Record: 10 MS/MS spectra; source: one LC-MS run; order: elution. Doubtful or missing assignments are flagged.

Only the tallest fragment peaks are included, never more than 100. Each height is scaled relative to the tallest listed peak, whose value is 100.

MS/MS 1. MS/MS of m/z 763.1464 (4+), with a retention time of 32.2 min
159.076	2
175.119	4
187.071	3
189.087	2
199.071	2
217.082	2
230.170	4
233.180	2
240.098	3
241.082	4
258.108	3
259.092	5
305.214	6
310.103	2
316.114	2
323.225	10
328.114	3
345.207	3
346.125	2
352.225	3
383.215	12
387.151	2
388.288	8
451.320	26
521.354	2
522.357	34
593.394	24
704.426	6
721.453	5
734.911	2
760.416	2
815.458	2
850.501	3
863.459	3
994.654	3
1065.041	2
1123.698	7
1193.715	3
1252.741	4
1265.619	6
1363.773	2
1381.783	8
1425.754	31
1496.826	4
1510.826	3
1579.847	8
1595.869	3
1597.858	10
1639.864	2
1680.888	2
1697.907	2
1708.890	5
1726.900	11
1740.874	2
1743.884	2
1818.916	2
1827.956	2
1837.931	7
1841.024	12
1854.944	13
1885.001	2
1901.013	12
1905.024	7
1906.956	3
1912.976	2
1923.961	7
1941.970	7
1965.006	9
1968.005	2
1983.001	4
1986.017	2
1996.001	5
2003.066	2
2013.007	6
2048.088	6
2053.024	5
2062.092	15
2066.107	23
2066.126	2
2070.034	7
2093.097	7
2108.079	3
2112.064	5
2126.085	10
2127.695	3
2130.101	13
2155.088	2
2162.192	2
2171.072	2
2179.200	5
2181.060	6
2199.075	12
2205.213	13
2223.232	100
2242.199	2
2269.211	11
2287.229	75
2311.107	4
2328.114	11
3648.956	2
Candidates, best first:
#1 ESEEEEK[+304.2071]K[+304.2071]EESAGEEQAAK[+304.2071] - 99%
Assignments: a_2 at 189.09, b_2-H2O at 199.07, b_2 at 217.08, AGE-H2O internal at 240.10, AGE internal at 258.11, cleaved tag at 305.21, GEE internal at 316.11, b_3-H2O at 328.11, b_3 at 346.13, EEQ internal at 387.15, y_1 at 451.32, y_2 at 522.36, y_3 at 593.39, y_4-NH3 at 704.43, y_4 at 721.45, y_5 at 850.50, EK[+304.2071]K[+304.2071] internal at 994.65, EEK[+304.2071]K[+304.2071] internal at 1123.70, b_8-H2O at 1579.85, b_8 at 1597.86, b_9-H2O at 1708.89, b_9 at 1726.90, b_10-H2O at 1837.93, y_12 at 1885.00, b_12-H2O at 1996.00, b_13-H2O at 2053.02, b_15-H2O at 2311.11

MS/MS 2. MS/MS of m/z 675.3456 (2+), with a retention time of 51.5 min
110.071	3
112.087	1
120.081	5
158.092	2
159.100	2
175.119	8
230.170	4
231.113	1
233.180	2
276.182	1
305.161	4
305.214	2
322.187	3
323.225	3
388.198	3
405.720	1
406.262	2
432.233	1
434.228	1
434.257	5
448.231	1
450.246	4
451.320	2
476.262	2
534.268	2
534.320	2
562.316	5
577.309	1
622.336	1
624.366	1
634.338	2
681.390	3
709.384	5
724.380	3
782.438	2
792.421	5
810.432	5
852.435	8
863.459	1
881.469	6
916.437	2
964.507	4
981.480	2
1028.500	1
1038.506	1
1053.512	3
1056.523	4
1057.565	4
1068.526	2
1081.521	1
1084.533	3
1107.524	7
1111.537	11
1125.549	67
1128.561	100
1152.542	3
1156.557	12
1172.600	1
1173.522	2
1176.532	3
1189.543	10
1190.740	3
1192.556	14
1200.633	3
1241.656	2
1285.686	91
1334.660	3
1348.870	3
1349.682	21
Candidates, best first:
#1 [+304.2071]-EQFTAM[+15.9949]FR - 90%
Assignments: imm(R-NH3) at 112.09, imm(F) at 120.08, y_1-NH3 at 158.09, y_1 at 175.12, y_2-NH3 at 305.16, cleaved tag at 305.21, y_2 at 322.19, a_1 at 406.26, b_1 at 434.26, y_4-CH4SO at 476.26, a_2 at 534.32, b_2 at 562.32, y_5-CH4SO at 577.31, a_3 at 681.39, b_3 at 709.38, y_6-CH4SO at 724.38, a_4 at 782.44, b_4-H2O at 792.42, b_4 at 810.43, y_7-CH4SO at 852.44, b_5-H2O at 863.46, b_5 at 881.47, y_7 at 916.44, b_6-CH4SO at 964.51, b_6 at 1028.50, prec at 1349.68

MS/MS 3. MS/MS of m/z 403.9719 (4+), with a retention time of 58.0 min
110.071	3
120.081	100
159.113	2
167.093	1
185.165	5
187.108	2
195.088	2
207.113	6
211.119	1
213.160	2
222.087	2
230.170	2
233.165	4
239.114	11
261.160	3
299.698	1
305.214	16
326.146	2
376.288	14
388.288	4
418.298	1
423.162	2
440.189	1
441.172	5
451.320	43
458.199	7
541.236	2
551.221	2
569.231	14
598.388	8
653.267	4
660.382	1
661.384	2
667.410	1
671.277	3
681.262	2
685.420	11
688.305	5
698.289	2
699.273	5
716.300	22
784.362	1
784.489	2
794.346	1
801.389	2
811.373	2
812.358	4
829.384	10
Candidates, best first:
#1 THSDQFLVSFK[+304.2071] - 99%
Assignments: imm(H) at 110.07, imm(F) at 120.08, VS-CO internal at 159.11, LV-CO internal at 185.17, VS internal at 187.11, a_2 at 211.12, LV internal at 213.16, FL-CO internal at 233.17, b_2 at 239.11, FL internal at 261.16, y_2^2 at 299.70, cleaved tag at 305.21, b_3 at 326.15, b_4-H2O at 423.16, b_4 at 441.17, y_1 at 451.32, a_5 at 541.24, b_5-H2O at 551.22, b_5 at 569.23, y_2 at 598.39, y_3-H2O at 667.41, y_3 at 685.42, a_6 at 688.31, b_6-H2O at 698.29, b_6-NH3 at 699.27, b_6 at 716.30, y_4 at 784.49, a_7 at 801.39, b_7-H2O at 811.37, b_7-NH3 at 812.36, b_7 at 829.38

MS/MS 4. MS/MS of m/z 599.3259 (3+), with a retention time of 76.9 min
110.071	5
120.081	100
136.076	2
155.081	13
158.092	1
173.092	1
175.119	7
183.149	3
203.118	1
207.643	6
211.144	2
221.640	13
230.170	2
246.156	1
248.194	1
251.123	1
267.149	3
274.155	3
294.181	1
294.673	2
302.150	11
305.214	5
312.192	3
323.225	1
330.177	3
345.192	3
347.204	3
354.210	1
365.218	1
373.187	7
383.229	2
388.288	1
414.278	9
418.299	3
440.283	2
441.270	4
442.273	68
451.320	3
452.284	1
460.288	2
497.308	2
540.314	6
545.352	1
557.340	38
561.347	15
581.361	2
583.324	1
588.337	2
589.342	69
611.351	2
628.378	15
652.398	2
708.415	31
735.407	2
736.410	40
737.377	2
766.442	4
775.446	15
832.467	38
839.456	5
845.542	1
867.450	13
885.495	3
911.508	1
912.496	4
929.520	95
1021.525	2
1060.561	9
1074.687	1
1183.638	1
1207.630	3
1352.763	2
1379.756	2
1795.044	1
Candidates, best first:
#1 [+304.2071]-HFFMPGFAPLTAR - 99%
Assignments: imm(H) at 110.07, imm(F) at 120.08, PG internal at 155.08, y_1-NH3 at 158.09, TA internal at 173.09, y_1 at 175.12, PL-CO internal at 183.15, PL internal at 211.14, b_1^2 at 221.64, y_2 at 246.16, PLT-H2O internal at 294.18, PGF internal at 302.15, cleaved tag at 305.21, PLT internal at 312.19, y_3-NH3 at 330.18, y_3 at 347.20, PGFA internal at 373.19, APLT internal at 383.23, a_1 at 414.28, b_1 at 442.27, y_4 at 460.29, y_5-NH3 at 540.31, y_5 at 557.34, a_2 at 561.35, PGFAPL internal at 583.32, b_2 at 589.34, y_6-NH3 at 611.35, y_6 at 628.38, a_3 at 708.42, b_3 at 736.41, y_7 at 775.45, y_8 at 832.47, a_4 at 839.46, b_4 at 867.45, y_9-H2O at 911.51, y_9-NH3 at 912.50, y_9 at 929.52, b_6 at 1021.53, y_10 at 1060.56, y_11 at 1207.63

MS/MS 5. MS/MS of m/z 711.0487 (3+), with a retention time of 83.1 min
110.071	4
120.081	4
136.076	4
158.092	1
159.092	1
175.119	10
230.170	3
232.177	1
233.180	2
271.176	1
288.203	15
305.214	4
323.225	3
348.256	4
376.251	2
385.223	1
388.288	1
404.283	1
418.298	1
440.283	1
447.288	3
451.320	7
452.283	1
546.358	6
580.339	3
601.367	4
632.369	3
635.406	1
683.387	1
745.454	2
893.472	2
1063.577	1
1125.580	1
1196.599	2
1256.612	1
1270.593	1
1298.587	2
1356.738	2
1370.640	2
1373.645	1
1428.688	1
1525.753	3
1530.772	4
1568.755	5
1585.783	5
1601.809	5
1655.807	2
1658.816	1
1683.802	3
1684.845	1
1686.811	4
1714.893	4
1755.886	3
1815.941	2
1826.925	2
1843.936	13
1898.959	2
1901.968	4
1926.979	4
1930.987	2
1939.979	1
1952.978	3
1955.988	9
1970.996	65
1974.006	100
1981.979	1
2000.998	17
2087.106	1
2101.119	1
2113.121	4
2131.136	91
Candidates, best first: unidentified

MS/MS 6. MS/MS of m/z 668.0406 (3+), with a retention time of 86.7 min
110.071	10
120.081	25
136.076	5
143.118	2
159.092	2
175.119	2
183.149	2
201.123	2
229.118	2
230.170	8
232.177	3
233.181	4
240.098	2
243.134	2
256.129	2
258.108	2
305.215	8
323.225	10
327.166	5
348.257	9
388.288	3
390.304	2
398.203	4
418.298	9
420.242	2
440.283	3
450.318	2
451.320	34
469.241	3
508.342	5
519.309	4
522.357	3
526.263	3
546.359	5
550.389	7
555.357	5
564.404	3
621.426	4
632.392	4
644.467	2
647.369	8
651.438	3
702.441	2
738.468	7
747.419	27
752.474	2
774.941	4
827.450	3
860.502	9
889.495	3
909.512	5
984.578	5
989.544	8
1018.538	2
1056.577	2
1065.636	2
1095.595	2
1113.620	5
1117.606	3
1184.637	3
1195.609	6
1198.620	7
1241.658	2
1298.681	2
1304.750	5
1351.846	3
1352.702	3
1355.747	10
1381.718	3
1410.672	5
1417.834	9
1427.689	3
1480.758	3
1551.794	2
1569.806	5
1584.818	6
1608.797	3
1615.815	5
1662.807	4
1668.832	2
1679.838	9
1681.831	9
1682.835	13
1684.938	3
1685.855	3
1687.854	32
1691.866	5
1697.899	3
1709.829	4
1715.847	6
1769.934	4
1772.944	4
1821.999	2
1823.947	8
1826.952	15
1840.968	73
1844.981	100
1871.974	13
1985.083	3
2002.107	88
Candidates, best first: no peptide assigned

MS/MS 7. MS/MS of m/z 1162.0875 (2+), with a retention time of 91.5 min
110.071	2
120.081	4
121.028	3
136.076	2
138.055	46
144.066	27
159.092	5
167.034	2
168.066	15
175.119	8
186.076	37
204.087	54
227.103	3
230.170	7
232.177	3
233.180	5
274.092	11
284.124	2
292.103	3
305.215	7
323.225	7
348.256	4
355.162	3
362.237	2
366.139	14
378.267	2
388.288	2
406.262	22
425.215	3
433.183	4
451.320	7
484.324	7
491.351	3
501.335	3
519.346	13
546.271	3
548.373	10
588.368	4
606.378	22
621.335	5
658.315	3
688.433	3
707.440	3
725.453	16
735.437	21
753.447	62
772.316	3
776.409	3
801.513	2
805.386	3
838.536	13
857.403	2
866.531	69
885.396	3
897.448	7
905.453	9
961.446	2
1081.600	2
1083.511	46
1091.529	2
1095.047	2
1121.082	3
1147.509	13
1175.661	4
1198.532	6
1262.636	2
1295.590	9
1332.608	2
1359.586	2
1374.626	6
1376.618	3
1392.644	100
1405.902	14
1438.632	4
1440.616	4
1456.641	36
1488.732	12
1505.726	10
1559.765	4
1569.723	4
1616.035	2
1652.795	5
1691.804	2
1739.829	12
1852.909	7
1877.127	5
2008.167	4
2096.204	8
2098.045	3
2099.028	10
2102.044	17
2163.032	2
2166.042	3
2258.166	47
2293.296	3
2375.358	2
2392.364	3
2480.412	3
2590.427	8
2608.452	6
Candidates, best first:
#1 [+304.2071]-TISFIPPDGEFELM[+15.9949]SYR with an M+1 precursor - 99%
Assignments: imm(F) at 120.08, imm(Y) at 136.08, y_1 at 175.12, cleaved tag at 305.22, a_1 at 378.27, b_1 at 406.26, y_3 at 425.22, a_2 at 491.35, b_2-H2O at 501.34, b_2 at 519.35, b_3-H2O at 588.37, b_3 at 606.38, y_5-CH4SO at 621.34, a_4 at 725.45, b_4-H2O at 735.44, b_4 at 753.45, a_5 at 838.54, b_5 at 866.53, y_7-CH4SO at 897.45, y_7 at 961.45, y_9-CH4SO at 1083.51, y_9 at 1147.51, b_8 at 1175.66, y_10-CH4SO at 1198.53, y_11-CH4SO at 1295.59, y_11 at 1359.59, y_12-CH4SO at 1392.64, y_12-H2O at 1438.63, y_12 at 1456.64, y_13-CH4SO at 1505.73, y_13 at 1569.72, y_14-CH4SO at 1652.80, y_15-CH4SO at 1739.83, y_16-CH4SO at 1852.91

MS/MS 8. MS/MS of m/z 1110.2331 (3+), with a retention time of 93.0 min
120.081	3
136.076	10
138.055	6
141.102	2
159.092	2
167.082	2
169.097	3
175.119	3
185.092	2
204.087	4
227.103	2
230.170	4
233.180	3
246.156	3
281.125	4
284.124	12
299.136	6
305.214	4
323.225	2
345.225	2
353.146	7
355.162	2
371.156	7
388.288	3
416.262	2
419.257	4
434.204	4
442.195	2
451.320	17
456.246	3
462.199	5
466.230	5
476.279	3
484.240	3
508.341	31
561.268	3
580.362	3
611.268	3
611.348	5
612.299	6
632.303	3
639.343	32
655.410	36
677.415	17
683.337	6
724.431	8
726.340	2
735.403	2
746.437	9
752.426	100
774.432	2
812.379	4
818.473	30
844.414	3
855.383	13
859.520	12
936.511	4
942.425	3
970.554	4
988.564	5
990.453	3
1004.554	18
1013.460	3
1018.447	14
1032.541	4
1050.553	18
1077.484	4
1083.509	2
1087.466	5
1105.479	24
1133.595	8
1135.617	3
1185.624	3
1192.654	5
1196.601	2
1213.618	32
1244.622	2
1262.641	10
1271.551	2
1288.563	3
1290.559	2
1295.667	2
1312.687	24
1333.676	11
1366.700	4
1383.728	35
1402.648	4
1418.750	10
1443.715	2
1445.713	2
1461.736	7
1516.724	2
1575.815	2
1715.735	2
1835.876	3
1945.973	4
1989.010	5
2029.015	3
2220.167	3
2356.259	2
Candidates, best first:
#1 [+304.2071]-NGYIPSNYVAPADSIQAEEWYFGK[+304.2071] with an M+1 precursor - 99%
Assignments: imm(F) at 120.08, imm(Y) at 136.08, AP-CO internal at 141.10, imm(W) at 159.09, PS-H2O internal at 167.08, AP internal at 169.10, PS internal at 185.09, PSN-H2O internal at 281.13, PAD internal at 284.12, PSN internal at 299.14, cleaved tag at 305.21, APAD internal at 355.16, PADS internal at 371.16, b_1 at 419.26, y_1 at 451.32, PSNY internal at 462.20, b_2 at 476.28, PADSI internal at 484.24, y_2 at 508.34, PSNYV internal at 561.27, a_3 at 611.35, PADSIQ internal at 612.30, PSNYVA internal at 632.30, b_3 at 639.34, y_3 at 655.41, a_4 at 724.43, b_4-NH3 at 735.40, b_4 at 752.43, y_4 at 818.47, b_6 at 936.51, y_5 at 1004.55, b_7-H2O at 1032.54, b_7 at 1050.55, y_6 at 1133.60, a_8 at 1185.62, y_18^2 at 1196.60, b_8 at 1213.62, y_7-H2O at 1244.62, y_7 at 1262.64, b_9-NH3 at 1295.67, b_9 at 1312.69, y_8 at 1333.68, b_10-NH3 at 1366.70, b_10 at 1383.73, y_9-H2O at 1443.72, y_9 at 1461.74

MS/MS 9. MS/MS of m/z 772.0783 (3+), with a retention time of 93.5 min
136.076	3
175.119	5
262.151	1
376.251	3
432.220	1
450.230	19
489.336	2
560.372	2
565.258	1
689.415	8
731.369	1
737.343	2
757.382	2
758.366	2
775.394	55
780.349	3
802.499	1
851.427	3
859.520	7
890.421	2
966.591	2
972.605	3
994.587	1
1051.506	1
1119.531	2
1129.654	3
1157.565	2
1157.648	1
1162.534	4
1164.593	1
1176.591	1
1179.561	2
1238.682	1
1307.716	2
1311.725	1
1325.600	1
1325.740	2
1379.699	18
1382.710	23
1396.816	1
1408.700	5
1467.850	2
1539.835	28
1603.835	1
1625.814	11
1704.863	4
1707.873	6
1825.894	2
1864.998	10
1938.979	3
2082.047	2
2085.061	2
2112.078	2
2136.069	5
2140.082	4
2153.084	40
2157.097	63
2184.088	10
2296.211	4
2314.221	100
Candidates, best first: no confident match

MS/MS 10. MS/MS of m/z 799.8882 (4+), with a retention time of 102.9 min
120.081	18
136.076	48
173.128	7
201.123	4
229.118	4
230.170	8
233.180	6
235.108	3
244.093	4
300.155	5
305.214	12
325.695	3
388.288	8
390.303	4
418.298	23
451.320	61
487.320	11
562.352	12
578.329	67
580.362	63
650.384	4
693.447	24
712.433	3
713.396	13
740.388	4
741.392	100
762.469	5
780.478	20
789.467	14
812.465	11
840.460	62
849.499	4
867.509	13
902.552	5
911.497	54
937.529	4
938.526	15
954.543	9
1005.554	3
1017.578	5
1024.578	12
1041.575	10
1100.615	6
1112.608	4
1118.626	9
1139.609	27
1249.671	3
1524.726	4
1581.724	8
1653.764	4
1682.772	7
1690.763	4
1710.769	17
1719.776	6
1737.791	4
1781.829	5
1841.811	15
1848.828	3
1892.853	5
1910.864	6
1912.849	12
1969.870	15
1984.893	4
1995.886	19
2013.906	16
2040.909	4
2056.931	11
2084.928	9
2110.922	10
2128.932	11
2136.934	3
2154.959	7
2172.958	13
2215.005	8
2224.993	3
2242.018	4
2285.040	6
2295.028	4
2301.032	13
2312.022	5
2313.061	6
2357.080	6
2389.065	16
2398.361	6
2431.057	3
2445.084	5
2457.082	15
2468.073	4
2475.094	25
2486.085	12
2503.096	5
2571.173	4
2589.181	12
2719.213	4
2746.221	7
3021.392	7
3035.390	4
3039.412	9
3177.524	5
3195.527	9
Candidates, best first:
#1 [+304.2071]-LC[+57.0215]YVALDFEQEMATAASSSSLEK[+304.2071] and a calcium ion in place of two protons (+37.947 Da), position not fixed by the fragments - 90%
Assignments: imm(F) at 120.08, imm(Y) at 136.08, SL-CO internal at 173.13, SL internal at 201.12, LD internal at 229.12, ALD internal at 300.16, cleaved tag at 305.21, a_1 at 390.30, b_1 at 418.30, y_1 at 451.32, y_2-H2O at 562.35, b_2 at 578.33, y_2 at 580.36, y_3 at 693.45, a_3 at 713.40, b_3 at 741.39, y_4-H2O at 762.47, y_4 at 780.48, a_4 at 812.47, b_4 at 840.46, y_5-H2O at 849.50, y_5 at 867.51, b_5 at 911.50, y_6 at 954.54, b_6 at 1024.58, y_7 at 1041.58, y_8 at 1112.61, b_7 at 1139.61, y_13 at 1653.76, a_11 at 1682.77, b_11 at 1710.77, y_14 at 1781.83, b_12 at 1841.81, y_15-H2O at 1892.85, y_15 at 1910.86, b_13 at 1912.85, b_14-H2O at 1995.89, b_14 at 2013.91, y_16-NH3 at 2040.91, a_15 at 2056.93, b_15 at 2084.93, y_17-H2O at 2154.96, y_17 at 2172.96, b_17-H2O at 2224.99, b_18-H2O at 2312.02, y_19 at 2357.08, b_20-H2O at 2486.09, b_22 at 2746.22

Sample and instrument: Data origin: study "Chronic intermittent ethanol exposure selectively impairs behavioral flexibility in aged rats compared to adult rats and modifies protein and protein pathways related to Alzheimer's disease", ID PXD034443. Biological source: Rattus norvegicus. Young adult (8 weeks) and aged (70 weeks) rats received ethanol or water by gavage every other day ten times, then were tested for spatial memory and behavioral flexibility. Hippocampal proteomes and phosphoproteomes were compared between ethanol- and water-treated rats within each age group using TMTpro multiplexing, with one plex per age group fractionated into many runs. The sample: material: hippocampus; time: aged (70 weeks old at start); tmt mix: ethanol gavage and water gavage rats; fraction: 2. Digestion: trypsin. Spectrometer: Q Exactive HF.